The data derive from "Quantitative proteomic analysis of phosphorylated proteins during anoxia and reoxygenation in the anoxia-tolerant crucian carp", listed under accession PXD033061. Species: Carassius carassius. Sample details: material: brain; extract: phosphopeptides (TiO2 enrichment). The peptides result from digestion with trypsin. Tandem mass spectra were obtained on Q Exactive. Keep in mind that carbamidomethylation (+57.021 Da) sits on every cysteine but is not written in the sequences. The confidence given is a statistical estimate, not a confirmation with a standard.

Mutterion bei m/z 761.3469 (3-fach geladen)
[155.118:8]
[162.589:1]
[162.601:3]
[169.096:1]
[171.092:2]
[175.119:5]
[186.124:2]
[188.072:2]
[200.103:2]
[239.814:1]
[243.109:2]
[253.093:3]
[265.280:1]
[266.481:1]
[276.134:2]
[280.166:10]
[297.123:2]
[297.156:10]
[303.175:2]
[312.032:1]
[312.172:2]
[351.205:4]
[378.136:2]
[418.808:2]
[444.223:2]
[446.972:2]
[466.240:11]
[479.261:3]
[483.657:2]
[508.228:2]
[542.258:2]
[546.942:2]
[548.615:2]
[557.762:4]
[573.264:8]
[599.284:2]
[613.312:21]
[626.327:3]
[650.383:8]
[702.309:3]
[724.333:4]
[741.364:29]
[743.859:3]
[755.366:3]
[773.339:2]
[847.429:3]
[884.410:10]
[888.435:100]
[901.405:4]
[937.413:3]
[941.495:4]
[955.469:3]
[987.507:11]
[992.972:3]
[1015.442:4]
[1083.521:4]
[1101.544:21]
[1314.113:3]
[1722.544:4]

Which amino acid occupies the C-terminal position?
Arginine [R].

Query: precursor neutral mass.
2281.019 Da. Working: subtract the proton mass 1.00728 from the m/z, then multiply by 3.

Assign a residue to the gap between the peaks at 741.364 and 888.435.
Here the gap is 147.071, a match for phenylalanine (F) with its residue mass of 147.068.

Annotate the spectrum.
  175.119 y1
  303.175 y2
  466.240 y3
  613.312 y4
  741.364 y5
  888.435 y6
  987.507 y7
  1101.544 y8
  378.136 b3
  724.333 y5-17
  992.972 y16-17^2
  280.166 b3-98
  351.205 b4-98
  479.261 b5-98
  626.327 b6-98
  755.366 b7-98
  884.410 b8-98
  955.469 b9-98
  1083.521 b10-98
  253.093 a2
  169.096 PA internal
  200.103 AQ internal
  243.109 QN internal
  276.134 QF internal
  297.156 PAQ internal
  444.223 PAQF internal
  573.264 PAQFE internal
  702.309 PAQFEE internal

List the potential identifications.
S[Phospho]LPAQFEEAQNVFQFYQR 99%

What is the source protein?
Vacuolar protein sorting-associated protein 13D isoform X1 (vps13d, A0A6P6MJK8, Carassius auratus), residues 1748 to 1765.

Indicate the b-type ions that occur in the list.
b3.